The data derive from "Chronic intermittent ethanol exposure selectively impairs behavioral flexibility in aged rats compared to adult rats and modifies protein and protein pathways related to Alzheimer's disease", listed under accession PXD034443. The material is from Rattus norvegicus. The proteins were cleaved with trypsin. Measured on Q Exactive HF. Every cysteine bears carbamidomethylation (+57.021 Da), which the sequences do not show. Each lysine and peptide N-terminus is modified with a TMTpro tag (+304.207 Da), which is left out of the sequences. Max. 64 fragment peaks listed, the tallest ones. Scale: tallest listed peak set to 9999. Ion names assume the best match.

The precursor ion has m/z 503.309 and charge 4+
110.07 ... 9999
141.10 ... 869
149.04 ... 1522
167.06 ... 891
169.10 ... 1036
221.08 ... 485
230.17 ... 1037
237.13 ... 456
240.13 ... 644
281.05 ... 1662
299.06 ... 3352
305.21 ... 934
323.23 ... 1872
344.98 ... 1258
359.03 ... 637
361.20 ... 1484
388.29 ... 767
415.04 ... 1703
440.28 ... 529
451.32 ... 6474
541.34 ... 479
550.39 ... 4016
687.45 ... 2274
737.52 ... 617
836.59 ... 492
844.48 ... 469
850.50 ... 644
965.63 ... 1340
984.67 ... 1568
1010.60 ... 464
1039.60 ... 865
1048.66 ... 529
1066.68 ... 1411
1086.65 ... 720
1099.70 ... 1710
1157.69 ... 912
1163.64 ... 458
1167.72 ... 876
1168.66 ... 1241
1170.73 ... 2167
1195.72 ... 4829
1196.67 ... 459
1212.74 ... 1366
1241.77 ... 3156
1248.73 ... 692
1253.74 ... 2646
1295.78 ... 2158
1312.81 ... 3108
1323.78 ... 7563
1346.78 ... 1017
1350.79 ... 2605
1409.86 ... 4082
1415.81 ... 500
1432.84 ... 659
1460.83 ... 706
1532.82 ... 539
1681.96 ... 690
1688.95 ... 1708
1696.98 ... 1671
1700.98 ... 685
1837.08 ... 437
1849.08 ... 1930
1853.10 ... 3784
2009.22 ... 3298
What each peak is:
451.32	y1+
550.39	y2+
687.45	y3+
737.52	b1+
836.59	b2+
965.63	b3+
1066.68	b4+
1195.72	b5+
1323.78	b6+
1460.83	b7+
1048.66	b4-H2O+
1167.72	a5+
1295.78	a6+
1432.84	a7+
110.07	imm(H)
305.21	whole tag
Candidate: KVETEQHVK, 99%
Modified residues: only the fixed ones; Formula: C71[13C]21H155N17[15N]6O25; Intensity explained: 40%; Backbone bonds with an ion: 8 of 8; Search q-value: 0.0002; Observed mass: 2009.207 Da